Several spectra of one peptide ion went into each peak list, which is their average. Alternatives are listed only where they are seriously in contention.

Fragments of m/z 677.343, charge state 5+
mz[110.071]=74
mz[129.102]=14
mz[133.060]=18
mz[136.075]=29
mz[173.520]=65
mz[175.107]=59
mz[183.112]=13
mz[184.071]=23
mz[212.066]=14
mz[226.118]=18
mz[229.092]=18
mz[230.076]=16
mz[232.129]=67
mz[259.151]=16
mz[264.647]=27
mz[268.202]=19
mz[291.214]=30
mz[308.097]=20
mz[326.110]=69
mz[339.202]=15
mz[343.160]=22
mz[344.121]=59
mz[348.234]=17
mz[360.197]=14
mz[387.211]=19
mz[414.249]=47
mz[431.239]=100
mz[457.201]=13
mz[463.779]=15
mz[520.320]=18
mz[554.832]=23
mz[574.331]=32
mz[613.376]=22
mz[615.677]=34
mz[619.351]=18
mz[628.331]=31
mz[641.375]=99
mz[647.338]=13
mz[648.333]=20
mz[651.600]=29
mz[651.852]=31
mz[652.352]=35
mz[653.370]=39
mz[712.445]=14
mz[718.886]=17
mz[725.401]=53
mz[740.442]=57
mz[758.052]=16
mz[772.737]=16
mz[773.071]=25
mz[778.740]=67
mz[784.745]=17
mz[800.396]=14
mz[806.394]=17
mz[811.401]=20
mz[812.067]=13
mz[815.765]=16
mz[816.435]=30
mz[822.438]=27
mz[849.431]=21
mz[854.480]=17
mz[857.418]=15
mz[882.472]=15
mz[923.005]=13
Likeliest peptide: [+144.1021]-NTAPLVIC[+57.0215]SELHK[+144.1021]S[+79.9663]EES[+79.9663]IVPRPEGK[+144.1021], probability 45%; alternatively [+144.1021]-NTAPLVIC[+57.0215]S[+79.9663]ELHK[+144.1021]SEES[+79.9663]IVPRPEGK[+144.1021], probability 45%; alternatively [+144.1021]-NTAPLVIC[+57.0215]S[+79.9663]ELHK[+144.1021]S[+79.9663]EESIVPRPEGK[+144.1021], probability 10%
The fragments leave the site open.
Annotated peaks (first sequence):
immonium H 110.071
b1 259.151
y1 291.214
y2 348.234
b2 360.197
y6++ 414.249
b3 431.239
y7++ 463.779
y8++ 520.320
y9-H3PO4++ 554.832
y4 574.331
a5 613.376
y10-H3PO4++ 619.351
b5 641.375
a6 712.445
b6 740.442

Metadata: The sample was prepared from Plasmodium falciparum. The fragments were produced by HCD.